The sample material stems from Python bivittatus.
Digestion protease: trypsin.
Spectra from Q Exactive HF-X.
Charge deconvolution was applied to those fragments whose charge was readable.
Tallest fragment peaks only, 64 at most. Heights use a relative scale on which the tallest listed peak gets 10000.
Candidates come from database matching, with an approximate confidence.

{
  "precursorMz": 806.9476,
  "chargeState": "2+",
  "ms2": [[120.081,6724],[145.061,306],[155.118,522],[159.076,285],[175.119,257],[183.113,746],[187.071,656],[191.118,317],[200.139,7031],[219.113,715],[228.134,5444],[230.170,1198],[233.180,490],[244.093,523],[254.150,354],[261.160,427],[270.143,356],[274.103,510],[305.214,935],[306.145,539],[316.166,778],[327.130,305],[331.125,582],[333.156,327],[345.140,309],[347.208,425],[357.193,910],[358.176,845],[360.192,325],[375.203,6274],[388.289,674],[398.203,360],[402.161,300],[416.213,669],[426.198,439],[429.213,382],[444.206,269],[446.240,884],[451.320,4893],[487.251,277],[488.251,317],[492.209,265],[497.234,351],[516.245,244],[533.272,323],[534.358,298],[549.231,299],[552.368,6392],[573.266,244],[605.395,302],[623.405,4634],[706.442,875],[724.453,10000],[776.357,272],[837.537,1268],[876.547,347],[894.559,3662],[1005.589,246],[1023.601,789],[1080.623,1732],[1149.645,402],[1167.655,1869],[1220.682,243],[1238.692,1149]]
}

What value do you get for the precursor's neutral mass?
First m/z − 1.00728, then × 2: 1611.881 Da.

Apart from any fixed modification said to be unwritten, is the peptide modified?
Yes, the peptide bears a TMTpro tag on K13.

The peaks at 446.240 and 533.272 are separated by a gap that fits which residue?
Measured gap 87.032 versus residue mass 87.032: a match to serine (S).

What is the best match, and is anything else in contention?
NLFASGEGITATK(+304.21) (confidence 0.99)

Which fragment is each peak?
y4 724.45
a2 200.14
immonium F 120.08
y2 552.37
b3 375.20
b2 228.13
y1 451.32
y3 623.41
y6 894.56
y9 1167.66
y8 1080.62
y5 837.54
y10 1238.69
whole tag 305.21
b3-H2O 357.19
b4 446.24
y4-H2O 706.44
b3-NH3 358.18
y7 1023.60
internal FA 219.11
internal GE 187.07
internal SGEG 331.13
internal FAS 306.15
internal GEG 244.09
internal SGE 274.10
internal LF 261.16
a3 347.21
y9-H2O 1149.65
b4-NH3 429.21
y6-H2O 876.55
b5 533.27
internal FA-CO 191.12
internal ASGE 345.14
internal SG 145.06
y3-H2O 605.40
y2-H2O 534.36
internal AS 159.08
b8 776.36
y7-H2O 1005.59
b5-NH3 516.25
b6-NH3 573.27
y10-H2O 1220.68

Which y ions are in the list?
y1, y2, y3, y4, y5, y6, y7, y8, y9 and y10.

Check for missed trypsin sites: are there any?
Zero missed sites.

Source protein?
Myomesin-1-like (LOC103061972, A0A9F2QWU4), residues 197 to 209.

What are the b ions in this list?
b2, b3, b4, b5 and b8.